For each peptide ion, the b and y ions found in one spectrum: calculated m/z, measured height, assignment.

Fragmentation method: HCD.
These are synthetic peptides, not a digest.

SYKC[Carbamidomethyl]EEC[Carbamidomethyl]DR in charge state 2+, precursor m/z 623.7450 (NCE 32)
175.119 (1635) [y1],
251.103 (390) [b2],
290.146 (328) [y2],
450.177 (839) [y3],
498.697 (6030) [y7 2+],
539.228 (832) [b4],
579.219 (1293) [y4],
580.229 (933) [y8 2+],
668.271 (291) [b5],
708.262 (2976) [y5],
868.292 (10000) [y6],
996.387 (3230) [y7]

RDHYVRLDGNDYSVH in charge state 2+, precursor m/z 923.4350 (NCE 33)
156.077 (6426) [y1],
255.145 (1028) [y2],
272.135 (6367) [b2],
342.177 (648) [y3],
505.241 (1718) [y4],
528.273 (3213) [b8 2+],
613.805 (376) [b10 2+],
620.267 (304) [y5],
671.318 (10000) [b11 2+],
671.326 (10000) [b5],
752.850 (576) [b12 2+],
787.871 (1334) [y13 2+],
791.332 (2908) [y7],
796.366 (1917) [b13 2+],
845.900 (2632) [b14 2+],
1019.443 (375) [y9],
1055.538 (1855) [b8],
1341.629 (450) [b11],
1437.676 (782) [y12],
1574.735 (2108) [y13]

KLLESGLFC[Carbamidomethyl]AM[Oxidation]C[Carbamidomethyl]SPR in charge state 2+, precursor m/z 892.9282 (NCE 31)
175.119 (2162) [y1],
242.186 (2493) [b2],
272.172 (2878) [y2],
355.270 (4321) [b3],
359.204 (1632) [y3],
371.229 (748) [b7 2+],
484.313 (3144) [b4],
519.234 (1662) [y4],
571.345 (1833) [b5],
628.366 (1355) [b6],
651.275 (661) [y11 2+],
666.270 (1323) [y5],
737.307 (2420) [y6],
741.451 (3953) [b7],
772.339 (1104) [y13 2+],
888.519 (2020) [b8],
897.338 (6000) [y7],
1044.406 (9438) [y8],
1048.550 (993) [b9],
1119.587 (857) [b10],
1157.490 (2470) [y9],
1214.511 (6000) [y10],
1301.544 (10000) [y11],
1430.586 (5836) [y12],
1543.670 (5759) [y13],
1610.738 (658) [b14],
1656.754 (2492) [y14]

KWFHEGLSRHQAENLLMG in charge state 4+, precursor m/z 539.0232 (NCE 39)
207.080 (7966) [y2],
300.157 (435) [b7 3+],
300.158 (435) [b4 2+],
315.182 (1248) [b2],
364.679 (334) [b5 2+],
393.190 (436) [b6 2+],
462.250 (1511) [b3],
469.574 (1466) [b11 3+],
493.248 (1549) [b8 2+],
493.253 (1549) [b12 3+],
536.267 (3086) [b13 3+],
571.299 (935) [b9 2+],
574.282 (4948) [b14 3+],
599.309 (1433) [b4],
611.976 (580) [b15 3+],
628.314 (1559) [y11 2+],
639.828 (1867) [b10 2+],
676.333 (581) [y6],
703.857 (4558) [b11 2+],
713.367 (447) [y13 2+],
728.352 (1166) [b5],
739.376 (2008) [b12 2+],
803.897 (3445) [b13 2+],
860.919 (10000) [b14 2+],
875.429 (588) [y8],
898.457 (472) [b7],
917.461 (1253) [b15 2+]

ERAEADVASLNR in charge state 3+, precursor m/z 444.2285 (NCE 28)
175.119 (663) [y1],
280.661 (213) [y5 2+],
289.162 (867) [y2],
336.651 (248) [b6 2+],
402.246 (1277) [y3],
486.231 (285) [b4],
489.278 (6270) [y4],
557.268 (618) [b5],
560.315 (5293) [y5],
672.295 (10000) [b6],
771.363 (3911) [b7],
842.400 (573) [b8]

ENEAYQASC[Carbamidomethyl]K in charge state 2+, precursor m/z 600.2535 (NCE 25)
147.113 (2861) [y1],
244.093 (2681) [b2],
307.143 (765) [y2],
373.135 (941) [b3],
394.175 (3535) [y3],
465.213 (5439) [y4],
593.271 (6187) [y5],
756.334 (10000) [y6],
827.372 (4729) [y7],
956.414 (2827) [y8]

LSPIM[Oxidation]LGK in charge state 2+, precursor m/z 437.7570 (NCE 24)
147.113 (60) [y1],
201.123 (2057) [b2],
204.134 (97) [y2],
298.176 (21) [b3],
317.218 (115) [y3],
337.699 (10000) [y6 2+],
381.215 (553) [y7 2+],
464.254 (370) [y4],
558.296 (25) [b5],
577.338 (338) [y5],
674.391 (4478) [y6],
761.423 (694) [y7]

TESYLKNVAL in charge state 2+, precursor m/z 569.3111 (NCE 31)
132.102 (4707) [y1],
203.139 (3618) [y2],
231.098 (10000) [b2],
318.130 (2024) [b3],
418.711 (382) [b7 2+],
468.245 (357) [b8 2+],
481.193 (732) [b4],
544.345 (2610) [y5],
594.277 (1385) [b5],
657.429 (2174) [y6],
722.372 (887) [b6],
820.493 (767) [y7],
836.415 (4773) [b7],
907.525 (3955) [y8],
935.483 (2886) [b8],
1006.520 (939) [b9],
1036.567 (197) [y9]

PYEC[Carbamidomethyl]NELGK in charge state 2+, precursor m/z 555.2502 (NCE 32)
147.113 (1151) [y1],
204.134 (4004) [y2],
261.123 (3208) [b2],
317.218 (2139) [y3],
390.166 (1395) [b3],
446.261 (722) [y4],
506.724 (216) [y8 2+],
550.197 (498) [b4],
560.304 (895) [y5],
664.240 (535) [b5],
720.334 (3489) [y6],
793.282 (1671) [b6],
849.377 (9438) [y7],
906.366 (338) [b7],
1012.440 (10000) [y8]

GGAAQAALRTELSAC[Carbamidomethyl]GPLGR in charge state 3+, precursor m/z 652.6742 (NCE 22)
115.050 (294) [b2],
175.119 (701) [y1],
186.087 (2024) [b3],
232.140 (759) [y2],
257.124 (3904) [b4],
330.168 (1552) [y6 2+],
365.687 (762) [y7 2+],
385.183 (1580) [b5],
398.725 (1268) [b9 2+],
409.203 (1528) [y8 2+],
442.277 (1680) [y4],
449.249 (826) [b10 2+],
456.220 (1561) [b6],
465.745 (1089) [y9 2+],
499.299 (4080) [y5],
513.770 (2659) [b11 2+],
527.257 (759) [b7],
570.312 (3027) [b12 2+],
613.828 (2502) [b13 2+],
640.341 (3696) [b8],
658.841 (3030) [y12 2+],
659.329 (7344) [y6],
715.383 (2610) [y13 2+],
729.362 (1283) [b15 2+],
730.366 (4946) [y7],
750.901 (6479) [y14 2+],
757.873 (1187) [b16 2+],
786.420 (10000) [y15 2+],
817.398 (4473) [y8],
850.449 (7476) [y16 2+],
885.968 (1747) [y17 2+],
930.483 (2590) [y9],
1026.533 (1375) [b11]

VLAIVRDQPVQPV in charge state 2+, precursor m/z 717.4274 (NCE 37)
118.086 (539) [y1],
213.160 (2161) [b2],
215.139 (10000) [y2],
284.197 (1276) [b3],
343.198 (147) [y3],
397.281 (365) [b4],
448.272 (152) [b8 2+],
496.349 (111) [b5],
496.798 (62) [b9 2+],
539.319 (85) [y5],
652.450 (228) [b6],
667.377 (146) [y6],
767.477 (828) [b7],
895.536 (1427) [b8],
938.505 (157) [y8],
992.589 (188) [b9],
1037.574 (266) [y9],
1091.657 (984) [b10],
1150.658 (121) [y10],
1219.716 (1843) [b11],
1221.695 (397) [y11],
1334.779 (19) [y12]

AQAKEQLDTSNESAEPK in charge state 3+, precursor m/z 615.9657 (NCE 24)
147.113 (675) [y1],
200.103 (6411) [b2],
244.166 (6338) [y2],
271.140 (1227) [b3],
328.672 (1024) [b6 2+],
373.208 (705) [y3],
385.214 (706) [b7 2+],
387.685 (1148) [y7 2+],
431.201 (1161) [y8 2+],
442.727 (3989) [b8 2+],
444.245 (1142) [y4],
481.725 (1675) [y9 2+],
493.251 (3374) [b9 2+],
531.277 (4446) [y5],
536.767 (700) [b10 2+],
539.238 (747) [y10 2+],
593.789 (1000) [b11 2+],
595.780 (417) [y11 2+],
656.336 (3125) [b6],
658.310 (1467) [b12 2+],
660.320 (3750) [y6],
737.344 (452) [b14 2+],
769.420 (2004) [b7],
774.363 (5166) [y7],
788.378 (1182) [y14 2+],
801.866 (1035) [b15 2+],
823.897 (10000) [y15 2+],
861.395 (5537) [y8],
884.447 (2976) [b8],
962.443 (4062) [y9],
985.495 (750) [b9],
1077.469 (2827) [y10]

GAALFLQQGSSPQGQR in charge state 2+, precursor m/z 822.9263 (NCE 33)
129.066 (683) [b2],
175.119 (1240) [y1],
200.103 (5352) [b3],
303.178 (313) [y2],
313.187 (3113) [b4],
360.199 (1582) [y3],
460.255 (2922) [b5],
472.731 (115) [y9 2+],
488.258 (269) [y4],
536.760 (123) [y10 2+],
573.340 (1453) [b6],
585.310 (5645) [y5],
593.302 (213) [y11 2+],
672.342 (2590) [y6],
701.398 (462) [b7],
759.374 (2042) [y7],
816.396 (10000) [y8],
829.457 (249) [b8],
886.478 (178) [b9],
944.454 (7715) [y9],
973.510 (135) [b10],
1060.542 (98) [b11],
1072.513 (8125) [y10],
1185.597 (6392) [y11],
1332.666 (3987) [y12],
1445.750 (251) [y13]

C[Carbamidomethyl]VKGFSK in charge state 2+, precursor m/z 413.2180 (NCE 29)
147.113 (6450) [y1],
234.145 (3494) [y2],
260.106 (2661) [b2],
283.668 (315) [y5 2+],
333.203 (1489) [y6 2+],
381.213 (707) [y3],
438.235 (6582) [y4],
445.223 (807) [b4],
566.330 (10000) [y5],
592.291 (1974) [b5],
665.398 (1710) [y6],
679.323 (1532) [b6]